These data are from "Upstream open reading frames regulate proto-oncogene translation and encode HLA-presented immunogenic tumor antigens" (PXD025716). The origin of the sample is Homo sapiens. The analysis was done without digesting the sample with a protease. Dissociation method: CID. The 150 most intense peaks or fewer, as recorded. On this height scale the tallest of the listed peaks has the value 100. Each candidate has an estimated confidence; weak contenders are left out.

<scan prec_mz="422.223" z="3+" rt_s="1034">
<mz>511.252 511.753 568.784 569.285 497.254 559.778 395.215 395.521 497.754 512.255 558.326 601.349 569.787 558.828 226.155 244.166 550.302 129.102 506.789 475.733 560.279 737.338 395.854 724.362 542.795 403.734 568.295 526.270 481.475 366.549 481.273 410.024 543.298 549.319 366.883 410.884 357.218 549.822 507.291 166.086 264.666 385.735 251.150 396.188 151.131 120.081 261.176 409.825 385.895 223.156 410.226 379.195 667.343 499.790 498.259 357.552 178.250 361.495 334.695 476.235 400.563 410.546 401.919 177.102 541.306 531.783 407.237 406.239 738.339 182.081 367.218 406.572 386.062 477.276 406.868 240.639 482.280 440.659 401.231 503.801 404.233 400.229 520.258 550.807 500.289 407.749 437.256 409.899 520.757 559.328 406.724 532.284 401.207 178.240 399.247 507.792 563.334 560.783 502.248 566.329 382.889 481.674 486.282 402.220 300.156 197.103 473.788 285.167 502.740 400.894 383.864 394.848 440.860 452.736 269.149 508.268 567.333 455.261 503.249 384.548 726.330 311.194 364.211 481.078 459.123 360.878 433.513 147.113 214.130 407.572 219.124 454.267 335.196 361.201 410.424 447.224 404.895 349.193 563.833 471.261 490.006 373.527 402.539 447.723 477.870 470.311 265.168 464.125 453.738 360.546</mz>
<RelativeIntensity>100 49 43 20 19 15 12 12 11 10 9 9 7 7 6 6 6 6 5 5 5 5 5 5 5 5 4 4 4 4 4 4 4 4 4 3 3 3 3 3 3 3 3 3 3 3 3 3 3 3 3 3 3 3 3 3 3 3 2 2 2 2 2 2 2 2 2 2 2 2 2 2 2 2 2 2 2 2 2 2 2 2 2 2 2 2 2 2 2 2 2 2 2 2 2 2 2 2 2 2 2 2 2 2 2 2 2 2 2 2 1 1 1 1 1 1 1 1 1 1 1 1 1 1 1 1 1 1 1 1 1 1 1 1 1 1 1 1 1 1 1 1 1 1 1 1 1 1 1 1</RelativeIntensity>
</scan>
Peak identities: 120.081 -> F immonium, 129.102 -> y1-H2O, 147.113 -> y1, 197.103 -> b2-NH3, 214.130 -> b2, 226.155 -> y2-H2O, 244.166 -> y2, 264.666 -> y5 2+, 265.168 -> y5 2+ iso1, 285.167 -> internal RGA, 361.201 -> b3, 447.224 -> b8 2+, 447.723 -> b8 2+ iso1, 452.736 -> y9 2+, 475.733 -> b9 2+, 476.235 -> b9 2+ iso1, 502.248 -> b10-H2O 2+, 502.740 -> b10-NH3 2+, 508.268 -> b4, 511.252 -> b10 2+, 511.753 -> b10 2+ iso1, 512.255 -> b10 2+ iso2, 526.270 -> y10 2+, 559.778 -> b11 2+, 560.279 -> b11 2+ iso1, 560.783 -> b11 2+ iso2, 737.338 -> b7, 738.339 -> b7 iso1
Proposed sequence: GRFFGGDRGAPK - 99%
Mods: none
Calculated mass: 1263.6473 Da
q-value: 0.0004
Source protein: Myelin basic protein (MBP, P02686)
Position in protein: 176-187
Observed mass: 1263.647 Da